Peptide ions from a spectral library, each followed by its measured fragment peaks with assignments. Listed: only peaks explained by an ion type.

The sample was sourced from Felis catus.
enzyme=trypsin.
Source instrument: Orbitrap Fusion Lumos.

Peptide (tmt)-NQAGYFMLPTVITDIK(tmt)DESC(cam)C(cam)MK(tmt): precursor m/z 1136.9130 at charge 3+
120.081	118	F immonium
136.075	168	Y immonium
230.169	999	intact tag
316.216	216	a1
344.212	319	b1
368.158	235	int(GYF)
376.275	398	y1
444.276	194	a2
472.270	509	b2
515.314	272	a3
543.308	409	b3
600.326	411	b4
735.397	399	a5
763.392	708	b5
814.913	820	y9^2
910.460	664	b6
979.488	308	y12^2
1041.498	906	b7
1043.451	311	y6
1128.076	479	y15^2
1154.581	755	b8
Probability: 99%